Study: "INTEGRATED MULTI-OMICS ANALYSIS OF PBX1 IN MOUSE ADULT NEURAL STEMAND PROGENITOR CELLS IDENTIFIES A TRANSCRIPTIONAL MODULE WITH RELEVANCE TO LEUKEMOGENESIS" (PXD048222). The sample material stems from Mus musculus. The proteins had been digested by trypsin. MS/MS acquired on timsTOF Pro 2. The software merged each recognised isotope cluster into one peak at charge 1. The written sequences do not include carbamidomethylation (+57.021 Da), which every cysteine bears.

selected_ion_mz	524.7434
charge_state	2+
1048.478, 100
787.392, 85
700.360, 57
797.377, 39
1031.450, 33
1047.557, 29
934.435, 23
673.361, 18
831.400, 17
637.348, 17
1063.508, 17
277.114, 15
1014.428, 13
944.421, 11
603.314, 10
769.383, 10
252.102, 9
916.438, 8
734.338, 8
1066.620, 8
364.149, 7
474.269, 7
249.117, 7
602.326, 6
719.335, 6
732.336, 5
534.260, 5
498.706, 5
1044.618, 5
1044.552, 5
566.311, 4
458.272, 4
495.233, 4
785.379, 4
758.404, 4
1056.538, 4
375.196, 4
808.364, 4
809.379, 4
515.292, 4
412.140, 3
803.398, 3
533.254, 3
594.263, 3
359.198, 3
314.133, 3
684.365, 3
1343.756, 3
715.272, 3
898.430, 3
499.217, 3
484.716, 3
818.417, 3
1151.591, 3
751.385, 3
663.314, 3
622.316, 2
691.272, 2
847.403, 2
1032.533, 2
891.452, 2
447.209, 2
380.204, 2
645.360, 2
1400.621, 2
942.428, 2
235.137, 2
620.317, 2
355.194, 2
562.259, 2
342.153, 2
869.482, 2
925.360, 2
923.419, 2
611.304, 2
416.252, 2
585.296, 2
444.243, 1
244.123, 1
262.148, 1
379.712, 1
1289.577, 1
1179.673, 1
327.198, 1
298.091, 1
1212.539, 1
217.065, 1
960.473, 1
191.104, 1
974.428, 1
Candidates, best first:
1) NHCAMIFR: fairly confident, 90%
PTMs: only the fixed ones | Molecular formula: C44H69N15O11S2 | Calculated mass: 1047.4742 Da | Mass error: -1.9 ppm | Explained intensity: 26% | Bonds covered: 4 of 7 | Protein: Anaphase-promoting complex subunit 5 (Anapc5, Q8BTZ4) | Species: Mus musculus | Precursor neutral mass: 1047.472 Da | Order taken from the database: M5-R8
Matched peaks:
| m/z | ion |
|---|---|
| 566.311 | y4 |
| 637.348 | y5 |
| 797.377 | y6 |
| 934.435 | y7 |
| 412.140 | b3 |
| 620.317 | y5-NH3 |
| 1048.478 | p |